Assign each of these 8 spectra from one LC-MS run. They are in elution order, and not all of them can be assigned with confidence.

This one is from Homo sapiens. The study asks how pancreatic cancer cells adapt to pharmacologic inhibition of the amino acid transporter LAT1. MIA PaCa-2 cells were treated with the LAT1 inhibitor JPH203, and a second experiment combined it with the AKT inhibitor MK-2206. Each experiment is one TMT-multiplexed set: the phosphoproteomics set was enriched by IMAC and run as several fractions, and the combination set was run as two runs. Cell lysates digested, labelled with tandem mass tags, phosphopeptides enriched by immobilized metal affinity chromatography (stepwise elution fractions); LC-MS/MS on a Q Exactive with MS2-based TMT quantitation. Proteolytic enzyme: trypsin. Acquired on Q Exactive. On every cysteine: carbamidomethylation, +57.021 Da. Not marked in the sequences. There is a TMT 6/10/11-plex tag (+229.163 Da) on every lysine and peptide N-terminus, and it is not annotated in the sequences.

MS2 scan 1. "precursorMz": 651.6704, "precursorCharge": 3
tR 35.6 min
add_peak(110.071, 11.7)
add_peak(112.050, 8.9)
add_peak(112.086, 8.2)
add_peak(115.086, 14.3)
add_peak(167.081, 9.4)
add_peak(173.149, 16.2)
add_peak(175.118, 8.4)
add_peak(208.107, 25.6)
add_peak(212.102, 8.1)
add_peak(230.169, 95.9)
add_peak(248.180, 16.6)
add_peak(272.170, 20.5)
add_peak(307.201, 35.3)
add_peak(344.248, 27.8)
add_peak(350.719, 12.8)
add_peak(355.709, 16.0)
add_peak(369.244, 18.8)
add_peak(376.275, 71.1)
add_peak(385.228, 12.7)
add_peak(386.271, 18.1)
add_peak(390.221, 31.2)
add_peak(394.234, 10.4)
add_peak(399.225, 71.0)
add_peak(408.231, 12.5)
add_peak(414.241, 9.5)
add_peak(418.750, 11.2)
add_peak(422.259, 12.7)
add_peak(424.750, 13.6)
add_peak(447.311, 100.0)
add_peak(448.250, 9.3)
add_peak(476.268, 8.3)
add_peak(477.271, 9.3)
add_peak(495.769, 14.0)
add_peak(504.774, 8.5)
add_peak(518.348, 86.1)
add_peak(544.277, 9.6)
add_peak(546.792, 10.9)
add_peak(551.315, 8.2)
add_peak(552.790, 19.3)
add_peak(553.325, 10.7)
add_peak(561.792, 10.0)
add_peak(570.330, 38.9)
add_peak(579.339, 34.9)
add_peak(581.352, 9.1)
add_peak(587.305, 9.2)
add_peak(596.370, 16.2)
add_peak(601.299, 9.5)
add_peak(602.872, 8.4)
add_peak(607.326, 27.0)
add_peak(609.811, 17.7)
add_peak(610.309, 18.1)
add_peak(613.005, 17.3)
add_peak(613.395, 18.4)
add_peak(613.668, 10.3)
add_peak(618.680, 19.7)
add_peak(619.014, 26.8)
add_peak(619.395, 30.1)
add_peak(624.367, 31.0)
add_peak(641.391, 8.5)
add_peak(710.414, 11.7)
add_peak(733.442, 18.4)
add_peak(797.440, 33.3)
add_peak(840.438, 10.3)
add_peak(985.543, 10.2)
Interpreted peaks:
112.086 immonium R-NH3
212.102 PN internal
230.169 cleaved tag
355.709 b5-H3PO4++
376.275 y1
386.271 b1
399.225 b6-H3PO4++
447.311 y2
504.774 b8-H3PO4++
518.348 y3
553.325 b3-NH3
561.792 b9-H3PO4++
613.395 a4
619.014 prec-H3PO4+++
619.395 y4
624.367 b4-NH3
641.391 b4
710.414 b5-H3PO4
733.442 y5
797.440 b6-H3PO4
Proposed peptide: RPSAS[Phospho]SPNNNTAAK (prob. 0.75); RPSASS[Phospho]PNNNTAAK (prob. 0.20)
The site of the modification is ambiguous.

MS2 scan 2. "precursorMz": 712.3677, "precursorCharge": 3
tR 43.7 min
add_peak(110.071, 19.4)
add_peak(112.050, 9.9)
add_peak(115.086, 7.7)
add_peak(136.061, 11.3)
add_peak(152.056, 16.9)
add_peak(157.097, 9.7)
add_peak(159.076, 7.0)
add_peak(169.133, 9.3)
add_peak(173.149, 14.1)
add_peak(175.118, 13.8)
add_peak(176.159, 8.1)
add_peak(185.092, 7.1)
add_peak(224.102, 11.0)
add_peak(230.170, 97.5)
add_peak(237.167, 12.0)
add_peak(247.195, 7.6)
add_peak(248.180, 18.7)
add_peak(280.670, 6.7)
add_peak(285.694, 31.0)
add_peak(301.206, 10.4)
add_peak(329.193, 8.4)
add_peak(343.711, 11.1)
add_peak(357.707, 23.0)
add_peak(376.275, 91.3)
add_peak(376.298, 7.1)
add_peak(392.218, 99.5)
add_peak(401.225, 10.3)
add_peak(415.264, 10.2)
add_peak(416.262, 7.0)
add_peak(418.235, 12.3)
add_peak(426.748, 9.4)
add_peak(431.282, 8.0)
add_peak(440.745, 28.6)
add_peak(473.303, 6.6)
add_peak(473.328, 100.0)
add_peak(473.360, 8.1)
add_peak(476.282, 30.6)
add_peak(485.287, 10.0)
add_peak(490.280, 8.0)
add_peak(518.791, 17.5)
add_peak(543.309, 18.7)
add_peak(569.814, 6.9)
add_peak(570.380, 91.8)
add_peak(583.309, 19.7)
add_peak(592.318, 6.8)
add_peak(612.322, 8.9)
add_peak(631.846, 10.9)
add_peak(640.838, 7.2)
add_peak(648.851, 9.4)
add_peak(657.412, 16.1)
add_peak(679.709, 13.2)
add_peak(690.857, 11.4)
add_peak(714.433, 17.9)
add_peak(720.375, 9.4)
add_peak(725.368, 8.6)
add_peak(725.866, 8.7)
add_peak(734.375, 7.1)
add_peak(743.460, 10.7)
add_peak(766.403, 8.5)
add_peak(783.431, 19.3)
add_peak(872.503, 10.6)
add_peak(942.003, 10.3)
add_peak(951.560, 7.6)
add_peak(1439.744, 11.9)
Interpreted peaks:
157.097 VG internal
159.076 GT internal
185.092 SP internal
230.170 cleaved tag
237.167 y2++
280.670 b3++
285.694 y3++
329.193 b4++
357.707 b5++
376.275 y1
392.218 b6-H3PO4++
440.745 b7-H3PO4++
473.303 b2
473.328 y2
490.280 b8-H3PO4++
518.791 b9-H3PO4++
543.309 b3-NH3
570.380 y3
583.309 b10-H3PO4++
657.412 y4
679.709 prec-H3PO4+++
690.857 b13-H3PO4++
714.433 y5
734.375 b14-H3PO4++
783.431 b6-H3PO4
872.503 y7
Proposed peptide: SRSPGS[Phospho]PVGEGTGSPPK (prob. 0.99)
Theoretical neutral mass: 2134.0825 Da | Error: -0.6 ppm

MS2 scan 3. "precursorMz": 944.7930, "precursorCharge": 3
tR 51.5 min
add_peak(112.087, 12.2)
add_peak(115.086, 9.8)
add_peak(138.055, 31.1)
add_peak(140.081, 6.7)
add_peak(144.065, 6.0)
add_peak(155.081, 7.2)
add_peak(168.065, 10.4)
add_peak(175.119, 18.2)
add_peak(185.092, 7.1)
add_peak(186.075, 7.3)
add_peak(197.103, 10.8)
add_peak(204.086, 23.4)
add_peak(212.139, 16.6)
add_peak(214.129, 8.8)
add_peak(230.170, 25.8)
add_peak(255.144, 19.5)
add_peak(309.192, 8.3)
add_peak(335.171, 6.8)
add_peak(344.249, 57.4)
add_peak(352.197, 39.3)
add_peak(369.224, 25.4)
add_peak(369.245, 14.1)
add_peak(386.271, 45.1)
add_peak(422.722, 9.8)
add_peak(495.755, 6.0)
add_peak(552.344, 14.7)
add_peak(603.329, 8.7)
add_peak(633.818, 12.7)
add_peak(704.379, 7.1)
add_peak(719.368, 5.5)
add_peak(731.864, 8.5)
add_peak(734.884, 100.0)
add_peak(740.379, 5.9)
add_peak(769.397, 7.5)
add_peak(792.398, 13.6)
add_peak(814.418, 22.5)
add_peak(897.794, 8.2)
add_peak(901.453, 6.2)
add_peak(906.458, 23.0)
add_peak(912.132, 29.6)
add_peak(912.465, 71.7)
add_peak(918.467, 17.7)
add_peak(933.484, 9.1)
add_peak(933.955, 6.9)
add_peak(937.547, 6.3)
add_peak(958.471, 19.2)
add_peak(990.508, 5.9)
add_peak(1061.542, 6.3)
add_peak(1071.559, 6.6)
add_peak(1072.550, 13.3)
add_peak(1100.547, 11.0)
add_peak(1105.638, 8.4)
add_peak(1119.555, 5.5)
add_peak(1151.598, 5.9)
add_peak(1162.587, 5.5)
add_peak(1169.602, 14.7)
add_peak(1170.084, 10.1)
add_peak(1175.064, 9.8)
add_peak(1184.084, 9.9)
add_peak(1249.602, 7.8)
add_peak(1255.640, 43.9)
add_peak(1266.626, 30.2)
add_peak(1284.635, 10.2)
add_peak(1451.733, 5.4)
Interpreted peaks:
112.087 immonium R-NH3
155.081 GP internal
175.119 y1
185.092 PS internal
214.129 GR internal
230.170 cleaved tag
255.144 y2-NH3
352.197 y3-NH3
369.224 y3
386.271 b1
552.344 b3-H3PO4
633.818 b11-H3PO4++
734.884 y14++
740.379 b13-H3PO4++
792.398 y15++
814.418 y7
901.453 y8
912.132 prec-H3PO4+++
912.465 prec-H3PO4+++ isotope
933.955 y18++
958.471 y9
1071.559 y10
1119.555 b21-H3PO4++
1151.598 b10-H3PO4
1175.064 y24-H3PO4++
1255.640 y12
1266.626 b11-H3PO4
1451.733 y14-NH3
Proposed peptide: RPS[Phospho]GTGTGPEDGRPSLGSPYGQPPR (prob. 0.40); RPSGTGT[Phospho]GPEDGRPSLGSPYGQPPR (prob. 0.30); RPSGT[Phospho]GTGPEDGRPSLGSPYGQPPR (prob. 0.30)
The site of the modification is ambiguous.

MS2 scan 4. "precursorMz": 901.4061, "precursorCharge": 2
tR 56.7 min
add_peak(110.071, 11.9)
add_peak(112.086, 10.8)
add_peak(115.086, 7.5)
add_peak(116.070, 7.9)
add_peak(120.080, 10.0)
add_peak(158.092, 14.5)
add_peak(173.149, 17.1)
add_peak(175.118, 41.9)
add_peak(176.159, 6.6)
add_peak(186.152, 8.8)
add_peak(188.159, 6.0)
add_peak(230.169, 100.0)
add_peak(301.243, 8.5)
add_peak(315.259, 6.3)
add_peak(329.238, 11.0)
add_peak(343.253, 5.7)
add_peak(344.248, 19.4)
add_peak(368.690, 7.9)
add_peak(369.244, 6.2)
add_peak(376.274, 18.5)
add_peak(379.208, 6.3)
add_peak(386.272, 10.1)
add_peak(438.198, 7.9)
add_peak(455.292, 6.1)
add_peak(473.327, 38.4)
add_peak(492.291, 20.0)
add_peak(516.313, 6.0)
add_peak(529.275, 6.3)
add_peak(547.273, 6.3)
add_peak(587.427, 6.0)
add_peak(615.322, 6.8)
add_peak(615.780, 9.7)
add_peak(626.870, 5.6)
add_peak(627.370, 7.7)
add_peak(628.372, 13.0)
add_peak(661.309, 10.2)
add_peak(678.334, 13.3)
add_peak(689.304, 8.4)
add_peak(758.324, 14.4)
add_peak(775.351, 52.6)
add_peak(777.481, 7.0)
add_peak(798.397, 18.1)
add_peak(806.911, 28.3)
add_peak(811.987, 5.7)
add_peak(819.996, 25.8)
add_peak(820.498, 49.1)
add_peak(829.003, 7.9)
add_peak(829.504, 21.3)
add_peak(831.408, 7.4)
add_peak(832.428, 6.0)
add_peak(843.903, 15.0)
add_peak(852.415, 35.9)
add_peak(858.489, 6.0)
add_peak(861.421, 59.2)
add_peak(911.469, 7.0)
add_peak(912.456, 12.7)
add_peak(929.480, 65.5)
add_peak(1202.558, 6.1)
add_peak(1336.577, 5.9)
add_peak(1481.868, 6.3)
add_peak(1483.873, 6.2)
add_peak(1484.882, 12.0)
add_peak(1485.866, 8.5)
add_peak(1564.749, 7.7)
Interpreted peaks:
112.086 immonium R-NH3
120.080 immonium F
158.092 y1-NH3
175.118 y1
230.169 cleaved tag
379.208 y3
386.272 b1
438.198 PPNE internal
492.291 y4
529.275 b2-NH3
678.334 a3
689.304 b3-NH3
775.351 b4-H3PO4
832.428 y7
852.415 prec-H3PO4++
911.469 y8-H2O
912.456 y8-NH3
929.480 y8
Proposed peptide: RCCS[Phospho]PPNELGFR (prob. 0.99)
Theoretical neutral mass: 1800.8004 Da | Error: -1.5 ppm

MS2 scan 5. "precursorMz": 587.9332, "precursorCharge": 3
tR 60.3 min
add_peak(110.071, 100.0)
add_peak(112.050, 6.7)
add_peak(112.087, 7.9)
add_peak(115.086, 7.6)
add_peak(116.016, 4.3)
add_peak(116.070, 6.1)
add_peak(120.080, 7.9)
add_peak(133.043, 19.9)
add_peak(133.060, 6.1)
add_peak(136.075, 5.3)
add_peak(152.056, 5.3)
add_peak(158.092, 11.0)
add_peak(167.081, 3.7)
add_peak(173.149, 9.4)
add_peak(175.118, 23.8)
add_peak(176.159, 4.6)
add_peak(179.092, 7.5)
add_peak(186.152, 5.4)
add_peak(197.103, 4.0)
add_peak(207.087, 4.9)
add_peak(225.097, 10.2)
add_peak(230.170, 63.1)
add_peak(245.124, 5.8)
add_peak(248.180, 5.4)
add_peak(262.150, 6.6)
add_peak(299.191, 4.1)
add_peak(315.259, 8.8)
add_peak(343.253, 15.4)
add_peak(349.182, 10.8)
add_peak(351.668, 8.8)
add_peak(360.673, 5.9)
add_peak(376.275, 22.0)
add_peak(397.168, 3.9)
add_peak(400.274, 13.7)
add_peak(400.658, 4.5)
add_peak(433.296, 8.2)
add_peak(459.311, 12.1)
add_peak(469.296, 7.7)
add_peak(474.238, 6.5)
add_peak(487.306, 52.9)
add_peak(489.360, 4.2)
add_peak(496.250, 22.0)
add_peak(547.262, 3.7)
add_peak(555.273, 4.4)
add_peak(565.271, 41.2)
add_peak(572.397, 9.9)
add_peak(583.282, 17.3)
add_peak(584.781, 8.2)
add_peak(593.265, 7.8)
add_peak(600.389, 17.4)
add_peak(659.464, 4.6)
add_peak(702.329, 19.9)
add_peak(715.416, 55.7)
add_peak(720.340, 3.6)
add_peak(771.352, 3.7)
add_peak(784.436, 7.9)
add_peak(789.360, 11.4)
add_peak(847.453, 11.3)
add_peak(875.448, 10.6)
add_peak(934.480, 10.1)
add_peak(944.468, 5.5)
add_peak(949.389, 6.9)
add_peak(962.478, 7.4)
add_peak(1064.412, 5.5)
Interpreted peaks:
110.071 immonium H
112.087 immonium R-NH3
120.080 immonium F
133.043 immonium C(cam)
158.092 y1-NH3
175.118 y1
197.103 SH-CO internal
207.087 SH-H2O internal
225.097 SH internal
230.170 cleaved tag
245.124 y2-NH3
262.150 y2
315.259 a1
343.253 b1
349.182 y3
351.668 y6-H3PO4++
400.274 b2
400.658 y6++
459.311 a3
469.296 b3-H2O
487.306 b3
496.250 y4
555.273 prec-H3PO4+++
565.271 y5-H3PO4
572.397 a4
584.781 b9-H3PO4++
600.389 b4
702.329 y6-H3PO4
715.416 b5
789.360 y7-H3PO4
847.453 a6
875.448 b6
934.480 a7
944.468 b7-H2O
949.389 y8-H3PO4
962.478 b7
1064.412 y9-H3PO4
Proposed peptide: LGSLDCSHS[Phospho]FSSR (prob. 0.90); LGSLDCS[Phospho]HSFSSR (prob. 0.10)
The site of the modification is ambiguous.
Theoretical neutral mass: 1760.7756 Da | Error: +1.2 ppm

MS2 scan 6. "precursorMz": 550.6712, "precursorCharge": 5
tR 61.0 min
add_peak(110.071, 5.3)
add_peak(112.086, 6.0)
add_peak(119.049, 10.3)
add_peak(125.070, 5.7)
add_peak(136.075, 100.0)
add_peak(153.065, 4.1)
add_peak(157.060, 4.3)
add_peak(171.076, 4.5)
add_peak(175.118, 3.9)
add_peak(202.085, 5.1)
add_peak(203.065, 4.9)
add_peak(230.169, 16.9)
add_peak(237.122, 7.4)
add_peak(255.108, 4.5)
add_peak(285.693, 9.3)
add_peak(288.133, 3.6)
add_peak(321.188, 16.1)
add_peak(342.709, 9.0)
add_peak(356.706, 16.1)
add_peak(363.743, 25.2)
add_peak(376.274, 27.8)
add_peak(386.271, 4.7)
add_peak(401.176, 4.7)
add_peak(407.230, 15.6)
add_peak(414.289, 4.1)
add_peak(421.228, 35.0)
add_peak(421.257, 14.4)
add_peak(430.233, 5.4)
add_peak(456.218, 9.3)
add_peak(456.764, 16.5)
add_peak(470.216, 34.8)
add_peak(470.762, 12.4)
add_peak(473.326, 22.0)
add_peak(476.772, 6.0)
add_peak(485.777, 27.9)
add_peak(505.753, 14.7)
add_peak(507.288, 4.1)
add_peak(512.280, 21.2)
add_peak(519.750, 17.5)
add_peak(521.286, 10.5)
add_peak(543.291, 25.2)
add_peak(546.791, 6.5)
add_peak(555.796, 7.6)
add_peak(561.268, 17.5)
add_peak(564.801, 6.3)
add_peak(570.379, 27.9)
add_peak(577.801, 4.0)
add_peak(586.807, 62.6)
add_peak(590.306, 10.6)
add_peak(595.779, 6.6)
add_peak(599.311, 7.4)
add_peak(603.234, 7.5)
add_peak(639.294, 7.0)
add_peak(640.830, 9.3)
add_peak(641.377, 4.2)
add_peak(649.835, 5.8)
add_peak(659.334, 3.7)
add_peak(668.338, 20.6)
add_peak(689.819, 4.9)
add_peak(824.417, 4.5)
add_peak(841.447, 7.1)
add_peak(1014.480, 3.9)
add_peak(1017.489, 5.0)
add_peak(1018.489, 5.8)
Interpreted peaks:
112.086 immonium R-NH3
136.075 immonium Y
203.065 SD internal
230.169 cleaved tag
285.693 y3++
321.188 b3-H3PO4++
356.706 b4-H3PO4++
363.743 y4++
376.274 y1
386.271 b1
401.176 EDR internal
421.228 b5-H3PO4++
421.257 y5++
470.216 b5++
470.762 b6-H3PO4++
473.326 y2
476.772 y6-H2O++
485.777 y6++
519.750 b6++
521.286 b7-H3PO4++
543.291 y7++
561.268 b7-H2O++
564.801 b8-H3PO4++
570.379 y3
577.801 y8-H2O++
586.807 y8++
659.334 y9-H2O++
668.338 y9++
841.447 b5-H3PO4
Proposed peptide: RWS[Phospho]AEVTSSTYSDEDRPPK (prob. 0.99)
Theoretical neutral mass: 2748.3162 Da | Error: +1.2 ppm

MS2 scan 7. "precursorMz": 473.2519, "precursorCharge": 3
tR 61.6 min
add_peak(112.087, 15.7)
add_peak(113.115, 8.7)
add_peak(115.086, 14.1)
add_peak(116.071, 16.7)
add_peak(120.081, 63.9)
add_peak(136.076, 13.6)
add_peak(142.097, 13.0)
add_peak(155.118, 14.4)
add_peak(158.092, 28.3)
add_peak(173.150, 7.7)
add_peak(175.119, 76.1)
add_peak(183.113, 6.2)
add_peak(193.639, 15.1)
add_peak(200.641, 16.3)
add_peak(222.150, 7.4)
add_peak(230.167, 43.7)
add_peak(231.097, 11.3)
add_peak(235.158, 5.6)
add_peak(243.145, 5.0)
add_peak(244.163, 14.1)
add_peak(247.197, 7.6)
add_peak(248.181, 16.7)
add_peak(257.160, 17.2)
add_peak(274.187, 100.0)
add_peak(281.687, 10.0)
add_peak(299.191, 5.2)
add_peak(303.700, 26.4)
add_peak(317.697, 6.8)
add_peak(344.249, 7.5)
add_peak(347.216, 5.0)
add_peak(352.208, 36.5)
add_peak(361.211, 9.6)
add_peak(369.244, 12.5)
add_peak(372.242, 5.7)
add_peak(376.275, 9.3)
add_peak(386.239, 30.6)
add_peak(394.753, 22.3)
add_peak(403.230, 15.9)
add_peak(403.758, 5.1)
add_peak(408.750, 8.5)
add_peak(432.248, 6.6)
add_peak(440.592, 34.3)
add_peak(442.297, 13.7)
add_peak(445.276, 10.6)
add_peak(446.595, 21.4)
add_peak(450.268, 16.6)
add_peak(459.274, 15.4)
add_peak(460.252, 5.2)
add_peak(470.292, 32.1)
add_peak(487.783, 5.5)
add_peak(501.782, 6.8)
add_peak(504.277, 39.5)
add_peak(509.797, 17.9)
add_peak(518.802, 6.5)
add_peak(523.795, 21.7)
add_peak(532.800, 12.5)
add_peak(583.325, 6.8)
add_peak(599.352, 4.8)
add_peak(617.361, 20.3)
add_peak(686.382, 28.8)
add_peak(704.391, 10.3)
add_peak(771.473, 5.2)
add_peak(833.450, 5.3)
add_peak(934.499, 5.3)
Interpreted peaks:
112.087 immonium R-NH3
120.081 immonium F
158.092 y1-NH3
175.119 y1
193.639 b1++
231.097 TE internal
235.158 b2-H2O++
244.163 b2++
257.160 y2-NH3
274.187 y2
317.697 b3++
352.208 b4-H3PO4++
403.230 y3
408.750 b5-H3PO4++
440.592 prec-H3PO4+++
459.274 b6-H3PO4++
470.292 b2-NH3
504.277 y4
523.795 b7-H3PO4++
599.352 y5-H2O
617.361 y5
686.382 y6-H3PO4
833.450 y7-H3PO4
934.499 y8-H3PO4
Proposed peptide: RTFS[Phospho]LTEVR (prob. 0.99)
Theoretical neutral mass: 1416.7329 Da | Error: +0.7 ppm

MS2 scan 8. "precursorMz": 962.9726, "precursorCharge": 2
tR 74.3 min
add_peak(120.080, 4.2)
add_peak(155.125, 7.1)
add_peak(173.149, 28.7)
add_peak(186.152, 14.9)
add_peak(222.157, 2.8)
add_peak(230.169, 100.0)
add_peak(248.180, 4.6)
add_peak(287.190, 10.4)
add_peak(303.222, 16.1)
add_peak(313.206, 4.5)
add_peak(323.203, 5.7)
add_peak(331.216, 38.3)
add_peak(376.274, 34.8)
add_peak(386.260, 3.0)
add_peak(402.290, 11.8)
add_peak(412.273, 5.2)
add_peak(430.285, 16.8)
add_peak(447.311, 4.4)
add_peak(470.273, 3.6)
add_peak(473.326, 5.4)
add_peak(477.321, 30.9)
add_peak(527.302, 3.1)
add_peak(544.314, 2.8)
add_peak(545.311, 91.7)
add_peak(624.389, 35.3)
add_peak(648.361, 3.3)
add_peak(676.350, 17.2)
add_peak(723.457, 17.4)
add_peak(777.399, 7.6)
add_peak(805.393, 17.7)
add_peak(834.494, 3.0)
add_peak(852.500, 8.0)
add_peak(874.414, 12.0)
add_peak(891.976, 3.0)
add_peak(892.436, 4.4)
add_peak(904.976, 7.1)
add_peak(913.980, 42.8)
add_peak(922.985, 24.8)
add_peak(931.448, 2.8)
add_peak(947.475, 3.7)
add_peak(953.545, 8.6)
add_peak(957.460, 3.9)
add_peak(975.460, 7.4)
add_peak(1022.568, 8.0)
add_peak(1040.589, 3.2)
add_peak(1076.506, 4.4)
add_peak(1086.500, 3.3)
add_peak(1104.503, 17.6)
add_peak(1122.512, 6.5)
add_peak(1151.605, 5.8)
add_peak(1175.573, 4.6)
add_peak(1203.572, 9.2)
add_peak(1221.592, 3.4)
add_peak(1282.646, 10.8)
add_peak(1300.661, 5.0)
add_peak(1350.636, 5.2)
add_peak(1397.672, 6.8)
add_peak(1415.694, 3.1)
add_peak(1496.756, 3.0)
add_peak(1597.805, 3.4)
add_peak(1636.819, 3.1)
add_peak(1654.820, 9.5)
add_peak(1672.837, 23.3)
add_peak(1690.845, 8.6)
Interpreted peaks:
120.080 immonium F
230.169 cleaved tag
303.222 a1
331.216 b1
376.274 y1
402.290 a2
412.273 b2-H2O
430.285 b2
477.321 y2
527.302 b3-H2O
545.311 b3
624.389 y3
676.350 b4
723.457 y4
777.399 a5
805.393 b5
834.494 y5-H2O
852.500 y5
874.414 b6-H3PO4
913.980 prec-H3PO4++
953.545 y6
975.460 b7-H3PO4
1022.568 y7-H3PO4
1104.503 b8-H3PO4
1151.605 y8-H3PO4
1203.572 b9-H3PO4
1282.646 y9-H3PO4
1350.636 b10-H3PO4
1397.672 y10-H3PO4
1496.756 y11-H3PO4
Proposed peptide: TVDMES[Phospho]TEVFTK (prob. 0.85); TVDMEST[Phospho]EVFTK (prob. 0.10)
The site of the modification is ambiguous.
Theoretical neutral mass: 1923.9306 Da | Error: +0.0 ppm